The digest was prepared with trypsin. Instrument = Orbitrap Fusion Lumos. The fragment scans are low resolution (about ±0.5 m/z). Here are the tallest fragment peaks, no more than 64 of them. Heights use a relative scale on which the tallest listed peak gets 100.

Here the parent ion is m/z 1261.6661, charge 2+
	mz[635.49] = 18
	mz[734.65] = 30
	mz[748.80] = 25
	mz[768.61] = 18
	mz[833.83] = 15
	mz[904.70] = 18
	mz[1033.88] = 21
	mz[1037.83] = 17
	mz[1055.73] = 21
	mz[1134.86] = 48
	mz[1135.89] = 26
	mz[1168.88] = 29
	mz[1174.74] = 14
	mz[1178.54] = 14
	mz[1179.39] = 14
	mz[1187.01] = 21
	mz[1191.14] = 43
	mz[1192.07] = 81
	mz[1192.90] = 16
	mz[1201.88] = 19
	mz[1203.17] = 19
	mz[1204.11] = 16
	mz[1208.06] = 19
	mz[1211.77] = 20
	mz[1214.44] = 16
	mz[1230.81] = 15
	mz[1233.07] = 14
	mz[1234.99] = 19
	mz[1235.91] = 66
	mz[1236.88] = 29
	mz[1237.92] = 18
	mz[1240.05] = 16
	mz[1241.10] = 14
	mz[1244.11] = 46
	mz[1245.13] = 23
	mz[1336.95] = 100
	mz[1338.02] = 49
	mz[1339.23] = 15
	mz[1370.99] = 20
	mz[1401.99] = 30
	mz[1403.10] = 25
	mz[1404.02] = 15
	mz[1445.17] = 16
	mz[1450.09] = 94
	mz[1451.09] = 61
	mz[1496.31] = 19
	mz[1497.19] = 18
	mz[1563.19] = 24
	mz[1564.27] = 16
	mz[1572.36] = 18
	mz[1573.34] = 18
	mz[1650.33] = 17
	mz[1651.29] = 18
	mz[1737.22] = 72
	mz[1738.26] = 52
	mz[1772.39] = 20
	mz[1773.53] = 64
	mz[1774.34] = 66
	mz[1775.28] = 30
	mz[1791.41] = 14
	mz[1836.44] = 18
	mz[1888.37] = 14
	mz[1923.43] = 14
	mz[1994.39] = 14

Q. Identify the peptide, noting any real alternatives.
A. TALGDAASVSSLLTTTEAVVYDLPK
Probability: 0.99

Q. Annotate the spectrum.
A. 635.49 [y(5)], 734.65 [y(6)], 768.61 [b(9)-18], 833.83 [y(7)], 904.70 [y(8)], 1033.88 [y(9)], 1055.73 [b(12)-18], 1134.86 [y(10)], 1135.89 [y(10) isotope], 1168.88 [b(13)-18], 1187.01 [b(13)], 1235.91 [y(11)], 1236.88 [y(11) isotope], 1336.95 [y(12)], 1338.02 [y(12) isotope], 1370.99 [b(15)-18], 1450.09 [y(13)], 1451.09 [y(13) isotope], 1563.19 [y(14)], 1564.27 [y(14) isotope], 1737.22 [y(16)], 1738.26 [y(16) isotope], 1888.37 [b(20)], 1923.43 [y(18)], 1994.39 [y(19)]

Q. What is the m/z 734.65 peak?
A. m/z 734.65, ion y(6), the last 6 residues (VYDLPK), charge 1+.